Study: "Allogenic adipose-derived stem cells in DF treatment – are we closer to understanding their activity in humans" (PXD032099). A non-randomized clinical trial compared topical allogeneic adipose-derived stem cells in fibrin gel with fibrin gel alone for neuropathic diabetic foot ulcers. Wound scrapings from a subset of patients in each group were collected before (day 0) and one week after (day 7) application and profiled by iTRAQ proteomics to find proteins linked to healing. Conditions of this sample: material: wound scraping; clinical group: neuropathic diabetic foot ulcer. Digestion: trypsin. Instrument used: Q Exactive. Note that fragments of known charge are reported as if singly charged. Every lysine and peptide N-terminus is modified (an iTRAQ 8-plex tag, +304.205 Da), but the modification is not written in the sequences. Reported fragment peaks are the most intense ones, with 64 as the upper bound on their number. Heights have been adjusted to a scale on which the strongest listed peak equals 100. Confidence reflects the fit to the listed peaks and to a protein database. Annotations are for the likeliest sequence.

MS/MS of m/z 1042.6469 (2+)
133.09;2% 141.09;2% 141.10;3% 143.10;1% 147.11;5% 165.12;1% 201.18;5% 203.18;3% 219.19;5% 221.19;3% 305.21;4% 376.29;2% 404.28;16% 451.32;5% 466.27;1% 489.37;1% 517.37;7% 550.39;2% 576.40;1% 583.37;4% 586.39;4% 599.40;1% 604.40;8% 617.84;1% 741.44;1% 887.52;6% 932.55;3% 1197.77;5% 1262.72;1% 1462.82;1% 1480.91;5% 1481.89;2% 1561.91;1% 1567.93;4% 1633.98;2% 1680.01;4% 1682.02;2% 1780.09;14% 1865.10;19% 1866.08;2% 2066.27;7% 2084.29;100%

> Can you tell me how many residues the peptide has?
Number of residues: 11.

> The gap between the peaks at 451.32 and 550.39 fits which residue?
Gap: 99.07 | Match: valine (V) | Residue mass: 99.07

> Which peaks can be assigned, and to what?
cleaved tag at 305.21; a1 at 376.29; b1 at 404.28; y1 at 451.32; a2 at 489.37; b2 at 517.37; y2 at 550.39; a3 at 576.40; b3-18 at 586.39; y5(2+) at 599.40; b3 at 604.40; b6 at 887.52; y5 at 1197.77; y8 at 1480.91; y9 at 1567.93; b10 at 1633.98; precursor at 2084.29

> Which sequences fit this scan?
VLSPADKTNVK
Assignment confidence: 90%
Runners-up: nothing close

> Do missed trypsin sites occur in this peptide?
Count: 1. Location: after K7.